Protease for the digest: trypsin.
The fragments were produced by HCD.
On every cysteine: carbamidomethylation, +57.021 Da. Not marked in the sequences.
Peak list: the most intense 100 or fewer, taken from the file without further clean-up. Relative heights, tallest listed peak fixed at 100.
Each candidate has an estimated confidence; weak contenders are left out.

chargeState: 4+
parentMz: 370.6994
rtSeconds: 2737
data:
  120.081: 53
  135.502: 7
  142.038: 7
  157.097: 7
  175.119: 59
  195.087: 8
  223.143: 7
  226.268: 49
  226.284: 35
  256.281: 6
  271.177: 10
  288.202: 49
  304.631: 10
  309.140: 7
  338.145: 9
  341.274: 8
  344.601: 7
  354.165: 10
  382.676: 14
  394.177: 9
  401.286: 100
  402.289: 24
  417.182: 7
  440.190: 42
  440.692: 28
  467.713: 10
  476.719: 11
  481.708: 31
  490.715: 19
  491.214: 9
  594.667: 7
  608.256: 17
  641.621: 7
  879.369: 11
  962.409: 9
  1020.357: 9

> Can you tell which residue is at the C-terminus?
Arginine, written R.

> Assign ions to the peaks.
imm F at 120.081 | int. VG at 157.097 | y1 at 175.119 | int. GH at 195.087 | y2-17 at 271.177 | y2 at 288.202 | b5^2 at 304.631 | b6^2 at 354.165 | b7^2 at 382.676 | y3 at 401.286 | y3 13C at 402.289 | b8^2 at 440.190 | b8^2 13C at 440.692 | b9-18^2 at 481.708 | b9^2 at 490.715 | b9^2 13C at 491.214 | b5 at 608.256 | b8 at 879.369 | b9-18 at 962.409

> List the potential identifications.
FGHEHVGDTVLLR [very strong]

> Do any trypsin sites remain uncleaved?
No, none.

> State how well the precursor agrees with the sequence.
Against the calculated m/z of 370.6980, the error is +3.7 ppm.

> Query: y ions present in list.
y1, y2 and y3.